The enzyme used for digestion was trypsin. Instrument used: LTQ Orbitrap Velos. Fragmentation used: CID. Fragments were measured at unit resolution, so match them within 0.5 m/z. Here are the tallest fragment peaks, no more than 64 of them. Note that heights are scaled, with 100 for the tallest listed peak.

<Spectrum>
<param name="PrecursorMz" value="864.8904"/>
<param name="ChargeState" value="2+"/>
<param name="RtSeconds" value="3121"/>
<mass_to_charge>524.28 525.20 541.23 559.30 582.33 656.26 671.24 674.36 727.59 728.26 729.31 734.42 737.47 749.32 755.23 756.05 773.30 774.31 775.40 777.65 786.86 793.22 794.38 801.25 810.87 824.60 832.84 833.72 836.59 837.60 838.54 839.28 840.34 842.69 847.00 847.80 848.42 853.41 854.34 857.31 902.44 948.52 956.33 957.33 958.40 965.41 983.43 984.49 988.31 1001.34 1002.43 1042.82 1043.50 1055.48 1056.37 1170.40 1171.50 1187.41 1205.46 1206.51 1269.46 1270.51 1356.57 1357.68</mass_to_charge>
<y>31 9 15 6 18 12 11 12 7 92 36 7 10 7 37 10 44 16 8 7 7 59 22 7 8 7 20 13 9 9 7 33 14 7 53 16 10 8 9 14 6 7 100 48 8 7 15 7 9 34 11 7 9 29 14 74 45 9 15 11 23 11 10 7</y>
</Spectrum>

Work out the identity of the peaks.
y4+	524.28
y5+ +M[+15.9949]	671.24
y6+ +G	728.26
y7+ +E	857.31
y8+ +V	956.33
y9+ +V	1055.48
y10+ +D	1170.40
y11+ +V	1269.46
y12+ +S	1356.57
y14++ +DT	786.86
y15++ +V	836.59
b6+	559.30
b7+ +D	674.36
b8+ +V	773.30
b10+ +VE	1001.34
b12+ +GM[+15.9949]	1205.46
y7-H2O+	839.28
b6-H2O+	541.23
b7-H2O+	656.26
b8-H2O+	755.23
b9-H2O+	854.34
b10-H2O+	983.43
b12-H2O+	1187.41
y4+ iso1	525.20
y6+ iso1	729.31
b8-H2O+ iso1	756.05
b8+ iso1	774.31
y7-H2O+ iso1	840.34
y8+ iso1	957.33
b10-H2O+ iso1	984.49
b10+ iso1	1002.43
y9+ iso1	1056.37
y10+ iso1	1171.50
b12+ iso1	1206.51
y11+ iso1	1270.51
y12+ iso1	1357.68

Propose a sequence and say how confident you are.
GVDTSVDVVEGM[+15.9949]SFDR
Probability correct: 99%
Alternatives: none

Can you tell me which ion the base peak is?
The m/z 956.33 peak is y8+, meaning the last 8 residues (VEGMSFDR), charge 1+.